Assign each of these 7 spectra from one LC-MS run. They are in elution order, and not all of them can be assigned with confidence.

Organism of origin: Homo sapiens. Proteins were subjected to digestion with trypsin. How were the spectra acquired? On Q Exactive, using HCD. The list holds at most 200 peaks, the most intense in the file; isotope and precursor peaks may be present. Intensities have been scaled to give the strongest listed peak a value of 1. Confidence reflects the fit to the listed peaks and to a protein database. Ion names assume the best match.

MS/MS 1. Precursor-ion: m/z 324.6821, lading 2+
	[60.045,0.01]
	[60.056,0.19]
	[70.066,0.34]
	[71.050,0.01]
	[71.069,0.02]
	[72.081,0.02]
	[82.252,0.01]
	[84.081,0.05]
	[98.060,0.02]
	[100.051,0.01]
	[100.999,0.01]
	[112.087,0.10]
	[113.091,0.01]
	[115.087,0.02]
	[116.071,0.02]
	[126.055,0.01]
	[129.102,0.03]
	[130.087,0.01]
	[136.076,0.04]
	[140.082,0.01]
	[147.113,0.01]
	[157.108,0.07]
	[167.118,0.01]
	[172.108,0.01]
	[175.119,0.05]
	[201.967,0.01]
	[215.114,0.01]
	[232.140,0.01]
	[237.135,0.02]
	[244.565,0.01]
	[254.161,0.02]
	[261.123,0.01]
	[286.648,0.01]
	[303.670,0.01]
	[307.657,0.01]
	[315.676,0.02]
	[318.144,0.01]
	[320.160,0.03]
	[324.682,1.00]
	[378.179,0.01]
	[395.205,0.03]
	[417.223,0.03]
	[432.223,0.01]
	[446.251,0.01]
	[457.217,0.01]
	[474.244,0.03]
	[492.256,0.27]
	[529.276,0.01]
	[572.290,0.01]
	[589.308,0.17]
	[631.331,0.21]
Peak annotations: -
Top hit: unidentified
Precursor neutral mass: 647.350 Da

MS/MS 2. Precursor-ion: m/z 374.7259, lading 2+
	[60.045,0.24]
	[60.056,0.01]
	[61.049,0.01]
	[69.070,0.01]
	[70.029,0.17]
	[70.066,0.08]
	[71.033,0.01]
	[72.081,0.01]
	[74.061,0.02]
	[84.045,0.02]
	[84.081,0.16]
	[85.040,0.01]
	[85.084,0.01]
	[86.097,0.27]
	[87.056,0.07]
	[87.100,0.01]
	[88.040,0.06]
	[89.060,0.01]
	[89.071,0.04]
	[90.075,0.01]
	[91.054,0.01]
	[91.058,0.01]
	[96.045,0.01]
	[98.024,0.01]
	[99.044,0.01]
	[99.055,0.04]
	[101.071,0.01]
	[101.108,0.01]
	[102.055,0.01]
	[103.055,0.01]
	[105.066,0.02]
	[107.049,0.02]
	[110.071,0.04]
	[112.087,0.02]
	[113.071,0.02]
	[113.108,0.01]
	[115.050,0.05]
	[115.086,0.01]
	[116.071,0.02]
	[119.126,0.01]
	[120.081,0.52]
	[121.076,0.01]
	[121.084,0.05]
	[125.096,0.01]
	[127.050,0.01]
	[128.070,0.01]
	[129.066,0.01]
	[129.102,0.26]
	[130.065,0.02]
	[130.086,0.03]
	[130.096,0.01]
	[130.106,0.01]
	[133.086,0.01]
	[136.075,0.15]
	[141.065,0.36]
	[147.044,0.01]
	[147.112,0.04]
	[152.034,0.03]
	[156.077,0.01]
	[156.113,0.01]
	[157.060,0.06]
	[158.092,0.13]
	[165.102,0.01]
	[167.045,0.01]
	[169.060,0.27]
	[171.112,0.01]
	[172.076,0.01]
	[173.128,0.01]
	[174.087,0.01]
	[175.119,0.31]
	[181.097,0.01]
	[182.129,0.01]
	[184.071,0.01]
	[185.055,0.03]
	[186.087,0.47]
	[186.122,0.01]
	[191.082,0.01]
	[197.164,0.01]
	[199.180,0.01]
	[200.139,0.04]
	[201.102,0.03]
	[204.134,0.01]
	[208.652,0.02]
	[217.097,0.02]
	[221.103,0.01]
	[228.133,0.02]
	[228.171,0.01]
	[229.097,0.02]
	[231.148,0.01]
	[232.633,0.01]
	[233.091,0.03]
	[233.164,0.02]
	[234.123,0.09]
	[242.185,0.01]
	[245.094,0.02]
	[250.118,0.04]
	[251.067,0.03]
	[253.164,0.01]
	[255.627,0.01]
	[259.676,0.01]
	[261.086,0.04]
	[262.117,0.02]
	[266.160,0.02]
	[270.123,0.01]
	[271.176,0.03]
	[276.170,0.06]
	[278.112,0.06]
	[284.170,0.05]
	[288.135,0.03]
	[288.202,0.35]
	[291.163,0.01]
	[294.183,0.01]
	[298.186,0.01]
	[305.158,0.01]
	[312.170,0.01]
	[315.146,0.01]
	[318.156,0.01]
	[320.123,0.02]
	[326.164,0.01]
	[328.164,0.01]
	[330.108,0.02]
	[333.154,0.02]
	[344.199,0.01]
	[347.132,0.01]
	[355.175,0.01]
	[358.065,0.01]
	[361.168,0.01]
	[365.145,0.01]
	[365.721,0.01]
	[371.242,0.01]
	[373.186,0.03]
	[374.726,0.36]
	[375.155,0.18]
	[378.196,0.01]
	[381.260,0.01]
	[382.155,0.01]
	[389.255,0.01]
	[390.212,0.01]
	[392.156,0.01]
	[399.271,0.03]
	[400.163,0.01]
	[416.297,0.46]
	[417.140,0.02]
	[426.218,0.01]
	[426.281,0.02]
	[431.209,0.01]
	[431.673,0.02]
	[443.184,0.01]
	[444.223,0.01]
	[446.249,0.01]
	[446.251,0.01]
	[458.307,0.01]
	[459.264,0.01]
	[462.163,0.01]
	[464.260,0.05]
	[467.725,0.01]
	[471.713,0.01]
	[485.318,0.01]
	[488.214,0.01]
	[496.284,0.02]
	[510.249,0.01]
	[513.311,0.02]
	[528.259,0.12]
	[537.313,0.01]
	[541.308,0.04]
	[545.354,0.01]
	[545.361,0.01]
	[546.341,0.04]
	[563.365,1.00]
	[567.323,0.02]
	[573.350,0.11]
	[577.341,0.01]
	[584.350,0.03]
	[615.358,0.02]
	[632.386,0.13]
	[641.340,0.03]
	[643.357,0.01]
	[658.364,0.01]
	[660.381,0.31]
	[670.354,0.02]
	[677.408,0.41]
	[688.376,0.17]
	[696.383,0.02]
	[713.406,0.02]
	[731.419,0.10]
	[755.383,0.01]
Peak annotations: -
Top hit: unidentified
Precursor neutral mass: 747.437 Da

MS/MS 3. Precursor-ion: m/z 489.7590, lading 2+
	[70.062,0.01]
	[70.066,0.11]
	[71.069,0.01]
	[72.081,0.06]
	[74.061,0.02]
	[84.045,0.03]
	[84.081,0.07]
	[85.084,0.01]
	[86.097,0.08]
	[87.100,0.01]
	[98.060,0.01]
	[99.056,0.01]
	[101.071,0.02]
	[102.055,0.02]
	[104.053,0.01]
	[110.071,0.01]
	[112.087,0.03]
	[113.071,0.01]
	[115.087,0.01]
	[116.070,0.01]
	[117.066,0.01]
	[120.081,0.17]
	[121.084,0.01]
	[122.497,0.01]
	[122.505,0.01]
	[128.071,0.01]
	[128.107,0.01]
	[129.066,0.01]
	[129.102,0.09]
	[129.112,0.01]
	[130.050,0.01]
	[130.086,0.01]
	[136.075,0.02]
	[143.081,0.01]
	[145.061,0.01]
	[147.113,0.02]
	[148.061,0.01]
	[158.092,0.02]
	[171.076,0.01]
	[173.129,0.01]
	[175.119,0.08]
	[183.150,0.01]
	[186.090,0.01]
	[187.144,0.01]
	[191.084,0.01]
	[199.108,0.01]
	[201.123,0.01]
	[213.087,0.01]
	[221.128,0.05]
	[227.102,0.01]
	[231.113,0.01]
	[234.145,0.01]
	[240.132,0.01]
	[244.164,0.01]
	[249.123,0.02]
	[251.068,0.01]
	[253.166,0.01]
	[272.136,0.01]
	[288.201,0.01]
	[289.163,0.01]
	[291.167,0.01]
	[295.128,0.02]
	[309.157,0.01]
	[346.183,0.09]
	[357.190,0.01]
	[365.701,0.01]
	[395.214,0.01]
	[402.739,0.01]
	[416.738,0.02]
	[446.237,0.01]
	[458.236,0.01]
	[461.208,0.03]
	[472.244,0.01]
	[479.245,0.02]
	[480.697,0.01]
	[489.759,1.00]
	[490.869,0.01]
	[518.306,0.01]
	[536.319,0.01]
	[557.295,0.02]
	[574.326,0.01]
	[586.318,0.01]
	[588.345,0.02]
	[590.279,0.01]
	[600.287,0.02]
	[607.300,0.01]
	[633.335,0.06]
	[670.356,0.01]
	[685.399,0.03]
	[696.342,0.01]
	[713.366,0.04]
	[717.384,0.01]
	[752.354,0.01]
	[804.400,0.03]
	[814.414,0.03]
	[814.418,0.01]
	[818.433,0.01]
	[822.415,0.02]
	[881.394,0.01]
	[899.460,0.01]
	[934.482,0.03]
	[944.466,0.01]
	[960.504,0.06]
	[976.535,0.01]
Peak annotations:
ion	m/z
y1 +R	175.119
y2 +N	289.163
y3 +G	346.183
y4 +D	461.208
y5^2 +R	309.157
y6^2 +L	365.701
b2 +FT	249.123
b4 +LR	518.306
b5 +D	633.335
b7 +GN	804.400
y1-NH3	158.092
y2-NH3	272.136
y5-NH3	600.287
y6-NH3	713.366
y6-NH3^2	357.190
y7-NH3	814.418
a2	221.128
parent^2	489.759
T immonium	74.061
L/I immonium	86.097
R-NH3 immonium	112.087
F immonium	120.081
R immonium	129.112
L/I immonium+i	87.100
F immonium+i	121.084
Top hit: FTLRDGNR - 90%
Modified residues: none
Mass error: -0.8 ppm
Bonds covered: 6 of 7
Source protein: Elongation factor Tu, mitochondrial (TUFM, P49411)
Residues: 425-432
Precursor neutral mass: 977.503 Da

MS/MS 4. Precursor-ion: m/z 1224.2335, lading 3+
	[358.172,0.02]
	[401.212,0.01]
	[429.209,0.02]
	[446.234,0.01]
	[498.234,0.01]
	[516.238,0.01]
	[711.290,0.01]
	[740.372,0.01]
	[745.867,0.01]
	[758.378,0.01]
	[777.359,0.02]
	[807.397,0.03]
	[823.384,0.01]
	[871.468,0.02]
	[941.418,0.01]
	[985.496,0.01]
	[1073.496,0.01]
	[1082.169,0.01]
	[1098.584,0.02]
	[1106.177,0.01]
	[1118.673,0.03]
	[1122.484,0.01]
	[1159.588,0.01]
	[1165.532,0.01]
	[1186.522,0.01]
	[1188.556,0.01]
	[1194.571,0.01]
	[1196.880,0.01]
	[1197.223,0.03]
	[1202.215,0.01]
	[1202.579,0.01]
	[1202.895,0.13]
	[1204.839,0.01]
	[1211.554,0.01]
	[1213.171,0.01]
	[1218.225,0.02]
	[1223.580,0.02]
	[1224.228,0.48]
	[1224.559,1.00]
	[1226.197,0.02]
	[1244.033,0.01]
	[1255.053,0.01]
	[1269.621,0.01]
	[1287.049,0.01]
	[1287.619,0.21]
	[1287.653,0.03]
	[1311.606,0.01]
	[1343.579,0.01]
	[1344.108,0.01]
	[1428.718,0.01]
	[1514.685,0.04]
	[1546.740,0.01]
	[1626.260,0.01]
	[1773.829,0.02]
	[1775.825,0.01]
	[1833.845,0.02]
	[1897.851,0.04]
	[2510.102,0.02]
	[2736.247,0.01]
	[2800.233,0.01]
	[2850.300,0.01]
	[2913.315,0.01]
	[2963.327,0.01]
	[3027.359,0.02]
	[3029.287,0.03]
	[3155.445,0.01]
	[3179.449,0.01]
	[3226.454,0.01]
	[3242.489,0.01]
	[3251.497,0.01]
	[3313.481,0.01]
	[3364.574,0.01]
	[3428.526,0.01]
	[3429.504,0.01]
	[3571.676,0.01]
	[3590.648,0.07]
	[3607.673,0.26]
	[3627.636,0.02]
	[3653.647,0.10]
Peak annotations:
ion	m/z
y4	446.234
y14^2	777.359
y17 +QSE	1897.851
y21^2	1186.522
y23^2 +SN	1287.049
y24^2 +L	1343.579
y25 +N	2800.233
y26 +L	2913.315
y27 +N	3027.359
y28 +K	3155.445
y29 +S	3242.489
y30 +A	3313.481
y31 +D	3428.526
b3 +NKD	358.172
b4 +A	429.209
b5 +S	516.238
b7 +KN	758.378
b8 +L	871.468
b9 +N	985.496
b10 +L	1098.584
b13 +SNE	1428.718
b16 +ETD	1773.829
y17-CH4SO	1833.845
y23-CH4SO^2	1255.053
y27-CH4SO	2963.327
b5-H2O	498.234
b7-H2O	740.372
a4	401.212
parent-CH4SO^3	1202.895
parent-H2O^3	1218.225
parent^3	1224.228
parent^3+i	1224.559
y31+i	3429.504
Top hit: NKDASKNLNLSNEETDQSEIRM[Oxidation]SGTC[Carbamidomethyl]TGQPSSR - 90%
Modified residues: oxidation on M22 and carbamidomethylation on C26
Mass error: +5.2 ppm
Bonds covered: 14 of 32
Source protein: Partner and localizer of BRCA2 (PALB2, Q86YC2)
Residues: 444-476
Precursor neutral mass: 3669.679 Da

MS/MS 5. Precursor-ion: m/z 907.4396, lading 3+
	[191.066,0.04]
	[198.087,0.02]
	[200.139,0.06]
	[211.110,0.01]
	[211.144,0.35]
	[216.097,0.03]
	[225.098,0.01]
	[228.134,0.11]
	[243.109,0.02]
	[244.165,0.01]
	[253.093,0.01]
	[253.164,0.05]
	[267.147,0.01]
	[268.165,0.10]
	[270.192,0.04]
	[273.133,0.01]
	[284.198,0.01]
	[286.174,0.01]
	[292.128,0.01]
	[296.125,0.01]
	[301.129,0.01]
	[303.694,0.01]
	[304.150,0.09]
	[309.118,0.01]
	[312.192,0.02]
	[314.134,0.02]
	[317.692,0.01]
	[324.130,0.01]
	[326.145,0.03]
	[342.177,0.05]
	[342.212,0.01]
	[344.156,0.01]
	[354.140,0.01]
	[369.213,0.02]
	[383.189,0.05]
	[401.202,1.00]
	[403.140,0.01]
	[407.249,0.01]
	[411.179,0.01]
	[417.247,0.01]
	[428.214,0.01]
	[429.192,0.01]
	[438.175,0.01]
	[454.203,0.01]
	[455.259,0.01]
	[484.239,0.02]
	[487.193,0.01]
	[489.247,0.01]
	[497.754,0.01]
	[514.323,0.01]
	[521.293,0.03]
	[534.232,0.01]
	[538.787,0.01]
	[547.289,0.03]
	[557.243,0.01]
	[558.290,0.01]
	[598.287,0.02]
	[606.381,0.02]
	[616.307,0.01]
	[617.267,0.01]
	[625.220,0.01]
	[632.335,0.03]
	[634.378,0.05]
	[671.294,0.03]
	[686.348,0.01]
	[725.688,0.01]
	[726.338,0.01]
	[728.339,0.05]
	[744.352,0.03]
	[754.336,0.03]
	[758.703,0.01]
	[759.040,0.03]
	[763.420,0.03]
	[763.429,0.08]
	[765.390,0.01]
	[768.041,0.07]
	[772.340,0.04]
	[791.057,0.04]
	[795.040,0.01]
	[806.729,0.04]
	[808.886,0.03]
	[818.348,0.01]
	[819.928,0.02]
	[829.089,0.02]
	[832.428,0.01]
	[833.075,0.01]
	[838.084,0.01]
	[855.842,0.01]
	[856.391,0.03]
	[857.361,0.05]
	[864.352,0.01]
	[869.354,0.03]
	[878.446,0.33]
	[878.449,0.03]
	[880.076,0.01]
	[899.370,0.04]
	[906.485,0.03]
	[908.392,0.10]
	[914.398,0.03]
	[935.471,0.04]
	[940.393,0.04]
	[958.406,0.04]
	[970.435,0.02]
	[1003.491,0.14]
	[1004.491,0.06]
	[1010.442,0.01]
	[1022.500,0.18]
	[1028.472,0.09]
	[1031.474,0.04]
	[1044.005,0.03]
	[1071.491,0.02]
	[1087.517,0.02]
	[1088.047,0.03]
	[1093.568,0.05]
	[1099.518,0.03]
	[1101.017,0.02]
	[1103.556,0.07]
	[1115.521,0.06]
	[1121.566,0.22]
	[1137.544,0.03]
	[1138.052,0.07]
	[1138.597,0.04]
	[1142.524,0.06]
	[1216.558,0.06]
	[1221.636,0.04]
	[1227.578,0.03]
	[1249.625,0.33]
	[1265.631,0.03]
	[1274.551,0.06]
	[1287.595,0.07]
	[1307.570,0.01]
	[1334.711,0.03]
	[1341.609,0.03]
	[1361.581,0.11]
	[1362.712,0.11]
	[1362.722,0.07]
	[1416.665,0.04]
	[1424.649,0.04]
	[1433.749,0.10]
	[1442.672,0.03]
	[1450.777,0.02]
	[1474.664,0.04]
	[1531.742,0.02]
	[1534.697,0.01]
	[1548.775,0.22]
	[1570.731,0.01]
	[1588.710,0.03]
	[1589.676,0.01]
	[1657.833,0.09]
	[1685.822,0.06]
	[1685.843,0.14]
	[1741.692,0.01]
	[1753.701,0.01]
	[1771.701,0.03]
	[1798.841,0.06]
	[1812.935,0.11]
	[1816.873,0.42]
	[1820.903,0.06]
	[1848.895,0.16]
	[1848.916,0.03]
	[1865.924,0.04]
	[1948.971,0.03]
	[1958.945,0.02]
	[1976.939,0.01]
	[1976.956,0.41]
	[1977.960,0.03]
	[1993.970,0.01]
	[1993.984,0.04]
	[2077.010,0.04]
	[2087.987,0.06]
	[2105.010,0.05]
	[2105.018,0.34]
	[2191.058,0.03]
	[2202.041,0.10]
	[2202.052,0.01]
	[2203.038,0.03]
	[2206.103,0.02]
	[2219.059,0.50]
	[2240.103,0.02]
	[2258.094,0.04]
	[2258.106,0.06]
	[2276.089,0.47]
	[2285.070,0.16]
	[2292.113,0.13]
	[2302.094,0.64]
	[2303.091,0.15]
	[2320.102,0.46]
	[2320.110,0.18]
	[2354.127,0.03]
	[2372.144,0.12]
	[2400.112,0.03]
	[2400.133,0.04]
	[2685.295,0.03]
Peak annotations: -
Top hit: unassigned
Precursor neutral mass: 2719.297 Da

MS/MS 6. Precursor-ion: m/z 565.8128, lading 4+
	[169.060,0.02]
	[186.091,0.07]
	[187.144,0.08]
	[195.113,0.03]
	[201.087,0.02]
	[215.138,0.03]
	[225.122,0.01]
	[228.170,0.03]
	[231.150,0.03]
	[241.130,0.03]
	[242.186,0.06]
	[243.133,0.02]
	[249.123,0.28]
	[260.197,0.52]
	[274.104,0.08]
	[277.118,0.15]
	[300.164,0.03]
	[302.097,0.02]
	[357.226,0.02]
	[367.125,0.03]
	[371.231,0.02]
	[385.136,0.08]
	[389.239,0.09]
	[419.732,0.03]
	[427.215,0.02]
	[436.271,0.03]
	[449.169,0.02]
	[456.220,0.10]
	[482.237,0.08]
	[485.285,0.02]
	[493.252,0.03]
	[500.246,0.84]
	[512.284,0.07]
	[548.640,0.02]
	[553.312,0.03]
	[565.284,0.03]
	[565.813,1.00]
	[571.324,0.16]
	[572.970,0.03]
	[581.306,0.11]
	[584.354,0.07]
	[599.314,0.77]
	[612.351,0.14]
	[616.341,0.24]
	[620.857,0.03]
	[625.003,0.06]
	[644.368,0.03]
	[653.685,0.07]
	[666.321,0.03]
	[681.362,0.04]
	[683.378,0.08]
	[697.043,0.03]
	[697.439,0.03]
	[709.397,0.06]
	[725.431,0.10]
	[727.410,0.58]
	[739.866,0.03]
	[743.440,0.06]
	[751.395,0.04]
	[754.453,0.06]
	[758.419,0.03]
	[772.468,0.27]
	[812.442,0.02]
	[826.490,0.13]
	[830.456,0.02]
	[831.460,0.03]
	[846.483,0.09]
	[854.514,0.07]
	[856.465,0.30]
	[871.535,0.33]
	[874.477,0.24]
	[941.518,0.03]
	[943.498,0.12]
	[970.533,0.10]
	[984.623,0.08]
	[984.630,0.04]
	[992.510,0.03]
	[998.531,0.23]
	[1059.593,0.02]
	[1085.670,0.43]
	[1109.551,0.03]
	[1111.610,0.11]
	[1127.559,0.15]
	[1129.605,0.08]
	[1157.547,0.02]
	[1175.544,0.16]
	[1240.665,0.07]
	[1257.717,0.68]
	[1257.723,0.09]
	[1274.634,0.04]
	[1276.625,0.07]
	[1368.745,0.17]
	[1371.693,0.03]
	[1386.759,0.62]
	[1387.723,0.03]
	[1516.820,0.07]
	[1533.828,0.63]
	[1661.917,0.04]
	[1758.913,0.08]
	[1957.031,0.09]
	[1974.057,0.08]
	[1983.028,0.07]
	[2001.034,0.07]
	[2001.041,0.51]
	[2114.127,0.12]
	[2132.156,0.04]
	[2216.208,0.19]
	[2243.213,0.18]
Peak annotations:
ion	m/z
y2 +LK	260.197
y3 +E	389.239
y6 +NRI	772.468
y7 +V	871.535
y7^2	436.271
y8 +L	984.623
y9 +T	1085.670
y11 +GD	1257.717
y12 +E	1386.759
y13 +F	1533.828
y14 +K	1661.917
y14^2	831.460
b2 +[Acetyl]-TR	300.164
b4 +AE	500.246
b5 +V	599.314
b6 +K	727.410
b7 +F	874.477
b11	1276.625
b15	1758.913
b17 +IE	2001.041
b18 +L	2114.127
y2-H2O	242.186
y3-H2O	371.231
y6-H2O	754.453
y7-NH3	854.514
y12-H2O	1368.745
y13-H2O^2	758.419
b4-H2O	482.237
b5-H2O	581.306
b6-H2O	709.397
b7-H2O	856.465
b12-H2O	1371.693
b17-H2O	1983.028
b17-NH3^2	992.510
a5	571.324
a7	846.483
parent^4	565.813
int(TL-CO)	187.144
int(AE)	201.087
int(TL)	215.138
int(IE-H2O)	225.122
int(VK)	228.170
int(IE)	243.133
int(FE-CO)	249.123
int(GDT)	274.104
int(FE)	277.118
int(EGD)	302.097
int(FEGD)	449.169
Top hit: [Acetyl]-TRAEVKFEGDTLVNRIELK - 99%
Modified residues: acetylation on the N-terminus
Mass error: -0.1 ppm
Bonds covered: 14 of 18
Source protein: Green fluorescent protein (GFP, P42212)
Residues: 108-126
Precursor neutral mass: 2259.222 Da

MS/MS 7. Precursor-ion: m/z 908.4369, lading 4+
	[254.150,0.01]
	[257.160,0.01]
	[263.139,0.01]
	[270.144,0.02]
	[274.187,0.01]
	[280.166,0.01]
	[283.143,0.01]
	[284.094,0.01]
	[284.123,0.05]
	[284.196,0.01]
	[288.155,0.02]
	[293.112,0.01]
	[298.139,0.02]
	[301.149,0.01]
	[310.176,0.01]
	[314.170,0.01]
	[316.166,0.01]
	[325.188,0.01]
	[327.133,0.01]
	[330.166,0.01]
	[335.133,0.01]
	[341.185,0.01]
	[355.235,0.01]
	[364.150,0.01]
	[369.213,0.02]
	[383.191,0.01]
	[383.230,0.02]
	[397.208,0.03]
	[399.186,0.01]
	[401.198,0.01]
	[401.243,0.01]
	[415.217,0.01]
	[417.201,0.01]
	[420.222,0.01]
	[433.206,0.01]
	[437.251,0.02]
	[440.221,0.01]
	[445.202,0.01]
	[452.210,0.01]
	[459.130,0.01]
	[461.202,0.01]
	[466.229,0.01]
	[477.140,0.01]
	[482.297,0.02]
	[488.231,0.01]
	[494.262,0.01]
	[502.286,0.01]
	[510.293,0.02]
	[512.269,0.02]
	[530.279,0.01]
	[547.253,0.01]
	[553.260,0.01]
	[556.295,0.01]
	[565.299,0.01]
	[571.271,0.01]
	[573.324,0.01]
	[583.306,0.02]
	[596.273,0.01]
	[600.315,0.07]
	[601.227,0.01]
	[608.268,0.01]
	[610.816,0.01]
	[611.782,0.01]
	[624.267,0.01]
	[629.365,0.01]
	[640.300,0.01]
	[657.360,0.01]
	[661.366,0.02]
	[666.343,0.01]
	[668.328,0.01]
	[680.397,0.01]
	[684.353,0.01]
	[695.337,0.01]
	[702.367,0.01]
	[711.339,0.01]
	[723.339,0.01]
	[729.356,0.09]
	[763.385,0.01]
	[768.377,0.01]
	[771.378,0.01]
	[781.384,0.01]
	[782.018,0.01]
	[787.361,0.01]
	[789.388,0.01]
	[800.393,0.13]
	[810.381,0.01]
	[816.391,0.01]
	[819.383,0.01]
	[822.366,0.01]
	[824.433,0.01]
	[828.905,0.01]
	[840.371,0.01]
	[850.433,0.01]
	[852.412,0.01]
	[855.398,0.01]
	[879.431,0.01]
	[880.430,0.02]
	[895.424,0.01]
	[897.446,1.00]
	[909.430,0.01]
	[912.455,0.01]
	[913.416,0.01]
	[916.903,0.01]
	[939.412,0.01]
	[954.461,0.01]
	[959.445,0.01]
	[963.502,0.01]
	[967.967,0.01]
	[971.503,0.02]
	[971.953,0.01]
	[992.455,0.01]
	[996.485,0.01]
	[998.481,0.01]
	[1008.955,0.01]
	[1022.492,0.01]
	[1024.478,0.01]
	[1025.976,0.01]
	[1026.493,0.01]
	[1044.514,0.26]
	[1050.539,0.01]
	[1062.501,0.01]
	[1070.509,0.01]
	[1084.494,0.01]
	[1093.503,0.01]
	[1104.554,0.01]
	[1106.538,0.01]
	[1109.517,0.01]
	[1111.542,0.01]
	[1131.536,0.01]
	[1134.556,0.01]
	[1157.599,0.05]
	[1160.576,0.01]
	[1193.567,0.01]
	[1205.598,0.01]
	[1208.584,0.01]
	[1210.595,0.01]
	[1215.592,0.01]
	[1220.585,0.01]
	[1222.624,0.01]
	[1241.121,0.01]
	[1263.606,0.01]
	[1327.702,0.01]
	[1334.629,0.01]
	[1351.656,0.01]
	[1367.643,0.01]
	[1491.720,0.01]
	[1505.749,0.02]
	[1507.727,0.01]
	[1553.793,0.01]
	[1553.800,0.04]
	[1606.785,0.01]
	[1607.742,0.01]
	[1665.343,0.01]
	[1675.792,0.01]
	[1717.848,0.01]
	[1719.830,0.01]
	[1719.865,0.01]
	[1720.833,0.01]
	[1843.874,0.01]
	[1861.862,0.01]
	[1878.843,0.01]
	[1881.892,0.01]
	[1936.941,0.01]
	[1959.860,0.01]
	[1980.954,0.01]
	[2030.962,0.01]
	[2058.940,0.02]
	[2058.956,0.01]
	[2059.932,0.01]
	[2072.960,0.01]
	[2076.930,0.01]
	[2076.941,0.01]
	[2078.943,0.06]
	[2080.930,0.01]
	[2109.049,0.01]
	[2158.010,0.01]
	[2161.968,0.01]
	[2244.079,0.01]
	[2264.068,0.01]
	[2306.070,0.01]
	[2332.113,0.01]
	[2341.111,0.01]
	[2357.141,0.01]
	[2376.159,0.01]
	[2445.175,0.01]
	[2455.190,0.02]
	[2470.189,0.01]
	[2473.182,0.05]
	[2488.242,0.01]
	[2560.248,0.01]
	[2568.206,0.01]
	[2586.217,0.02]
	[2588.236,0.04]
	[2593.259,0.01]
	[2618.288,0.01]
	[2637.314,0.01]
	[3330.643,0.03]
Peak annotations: -
Top hit: not identified
Precursor neutral mass: 3629.718 Da